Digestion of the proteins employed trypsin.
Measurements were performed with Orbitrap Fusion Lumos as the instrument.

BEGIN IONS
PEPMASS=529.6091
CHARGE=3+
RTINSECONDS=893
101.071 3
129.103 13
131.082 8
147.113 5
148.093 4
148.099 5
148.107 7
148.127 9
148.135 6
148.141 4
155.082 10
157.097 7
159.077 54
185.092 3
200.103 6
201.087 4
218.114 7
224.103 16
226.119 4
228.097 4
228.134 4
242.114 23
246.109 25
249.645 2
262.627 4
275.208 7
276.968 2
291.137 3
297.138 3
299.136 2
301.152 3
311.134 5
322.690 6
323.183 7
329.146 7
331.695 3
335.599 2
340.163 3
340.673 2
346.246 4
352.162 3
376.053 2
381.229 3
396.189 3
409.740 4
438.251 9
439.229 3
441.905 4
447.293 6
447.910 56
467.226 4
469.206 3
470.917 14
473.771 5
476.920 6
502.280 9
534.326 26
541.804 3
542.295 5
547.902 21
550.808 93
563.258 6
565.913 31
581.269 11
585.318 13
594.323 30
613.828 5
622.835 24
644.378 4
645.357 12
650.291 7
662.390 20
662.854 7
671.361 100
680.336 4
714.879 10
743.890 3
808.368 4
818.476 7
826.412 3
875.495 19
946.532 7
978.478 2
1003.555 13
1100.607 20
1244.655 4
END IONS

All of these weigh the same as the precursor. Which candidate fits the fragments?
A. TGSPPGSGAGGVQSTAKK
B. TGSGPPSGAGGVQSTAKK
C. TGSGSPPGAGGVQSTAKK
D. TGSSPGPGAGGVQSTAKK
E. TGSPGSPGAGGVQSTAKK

The peptide is TGSPGSPGAGGVQSTAKK (E).

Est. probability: 99%
Annotated peaks: y1 at 147.113, y2 at 275.208, y3 at 346.246, y4 at 447.293, y5 at 534.326, y6 at 662.390, y6²⁺ at 331.695, y7²⁺ at 381.229, y8 at 818.476, y8²⁺ at 409.740, y9 at 875.495, y9²⁺ at 438.251, y10 at 946.532, y10²⁺ at 473.771, y11 at 1003.555, y11²⁺ at 502.280, y12 at 1100.607, y12²⁺ at 550.808, y13²⁺ at 594.323, y14 at 1244.655, y14²⁺ at 622.835, y15²⁺ at 671.361, y15³⁺ at 447.910, y16²⁺ at 714.879, y16³⁺ at 476.920, b2 at 159.077, b3 at 246.109, y1-H2O at 129.103, y6-H2O at 644.378, y6-NH3 at 645.357, y6-H2O²⁺ at 322.690, y6-NH3²⁺ at 323.183, y12-H2O²⁺ at 541.804, y12-NH3²⁺ at 542.295, y13-H2O²⁺ at 585.318, y14-H2O²⁺ at 613.828, y15-NH3²⁺ at 662.854, b3-H2O at 228.097, b6-H2O at 469.206, a2 at 131.082, a3 at 218.114, int. PG at 155.082, int. GV at 157.097, int. SP at 185.092, int. GSP-H2O at 224.103, int. PGA at 226.119, int. VQ at 228.134, int. GSP at 242.114, int. GSPG at 299.136, int. SPGS at 329.146, int. PGAGG at 340.163, int. PGSPG at 396.189, int. PGAGGV at 439.229, int. PGSPGA at 467.226, imm Q at 101.071